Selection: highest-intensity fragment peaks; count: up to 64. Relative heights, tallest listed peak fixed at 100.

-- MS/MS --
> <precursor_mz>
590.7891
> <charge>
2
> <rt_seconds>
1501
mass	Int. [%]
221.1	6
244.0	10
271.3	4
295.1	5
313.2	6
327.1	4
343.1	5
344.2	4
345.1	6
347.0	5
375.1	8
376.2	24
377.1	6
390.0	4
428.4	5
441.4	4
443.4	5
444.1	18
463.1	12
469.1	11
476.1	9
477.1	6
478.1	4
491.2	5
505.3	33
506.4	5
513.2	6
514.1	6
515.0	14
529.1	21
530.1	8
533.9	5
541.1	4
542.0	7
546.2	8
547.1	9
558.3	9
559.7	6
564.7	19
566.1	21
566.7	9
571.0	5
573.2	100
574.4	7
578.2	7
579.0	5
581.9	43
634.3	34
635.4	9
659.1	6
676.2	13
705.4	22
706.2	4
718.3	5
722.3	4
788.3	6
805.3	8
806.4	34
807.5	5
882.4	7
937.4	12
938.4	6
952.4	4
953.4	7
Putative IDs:
* NEMTAEEK[TMT6plex] [99%]
Intensity explained: 46%
Backbone bonds with an ion: 6 of 7
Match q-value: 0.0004
Source protein: FACT complex subunit SPT16 (SUPT16H, Q9Y5B9)
Protein positions: 466-473
Protein's organism: Homo sapiens
Labelled peaks:
376.2 y1
505.3 y2
634.3 y3
705.4 y4
806.4 y5
937.4 y6
469.1 y6²⁺
244.0 b2
375.1 b3
476.1 b4
547.1 b5
676.2 b6
805.3 b7
529.1 b5-H2O
659.1 b6-NH3
788.3 b7-NH3
581.9 parent-H2O²⁺
377.1 y1 13C
506.4 y2 13C
635.4 y3 13C
807.5 y5 13C
938.4 y6 13C

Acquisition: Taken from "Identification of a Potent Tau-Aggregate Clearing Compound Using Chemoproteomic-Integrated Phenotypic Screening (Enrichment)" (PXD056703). Material from Homo sapiens was analysed. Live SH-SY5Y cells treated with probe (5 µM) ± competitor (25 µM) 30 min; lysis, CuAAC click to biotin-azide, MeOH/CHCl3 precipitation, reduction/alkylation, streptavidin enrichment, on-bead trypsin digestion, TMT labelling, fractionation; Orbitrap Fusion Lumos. Digest: trypsin. Fragment spectra were generated by CID and measured on Orbitrap Fusion Lumos. MS2 resolution: low (0.5 m/z tolerance).